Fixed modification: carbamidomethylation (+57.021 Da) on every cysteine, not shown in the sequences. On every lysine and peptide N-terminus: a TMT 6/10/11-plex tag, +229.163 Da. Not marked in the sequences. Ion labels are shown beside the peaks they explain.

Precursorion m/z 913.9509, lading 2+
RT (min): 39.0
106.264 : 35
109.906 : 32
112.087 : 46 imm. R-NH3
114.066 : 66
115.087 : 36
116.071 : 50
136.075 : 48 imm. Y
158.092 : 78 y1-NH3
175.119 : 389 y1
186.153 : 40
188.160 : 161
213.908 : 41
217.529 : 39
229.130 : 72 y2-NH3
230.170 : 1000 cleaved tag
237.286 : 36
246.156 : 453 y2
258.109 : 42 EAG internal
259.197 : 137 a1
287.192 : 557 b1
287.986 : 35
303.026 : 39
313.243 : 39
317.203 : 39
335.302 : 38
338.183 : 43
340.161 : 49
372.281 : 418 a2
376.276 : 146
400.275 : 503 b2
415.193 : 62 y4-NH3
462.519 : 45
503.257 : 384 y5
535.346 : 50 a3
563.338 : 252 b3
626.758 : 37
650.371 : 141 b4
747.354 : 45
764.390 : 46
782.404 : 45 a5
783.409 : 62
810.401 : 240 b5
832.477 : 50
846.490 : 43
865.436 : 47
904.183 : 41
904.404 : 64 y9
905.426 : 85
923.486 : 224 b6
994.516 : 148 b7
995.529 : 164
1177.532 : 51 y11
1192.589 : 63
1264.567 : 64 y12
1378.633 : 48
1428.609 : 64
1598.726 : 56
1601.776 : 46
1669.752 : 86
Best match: GLYSCLASNEAGEAR
Confidence: high, 99%
Runners-up: none found
Modifications: only the fixed ones
Chemical formula: C73[13C]4H124N21[15N]O27S
Theoretical neutral mass: 1825.8832 Da
Precursor error: +2.2 ppm
Matched intensity: 73%
Bonds covered: 10 of 14
Organism: Mus musculus
Observed mass: 1825.887 Da

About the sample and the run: The sample comes from Mus musculus. Experimental condition: strain: C57BL/6 background; material: tibialis anterior muscle; health: mixed: healthy and Duchenne muscular dystrophy models; multiplexed genotypes: wild type, mdx, mdx52 (3 mice each); fraction: IEF fraction 52. Proteolytic enzyme: trypsin. Instrument used: Q Exactive. Fragmentation used: HCD.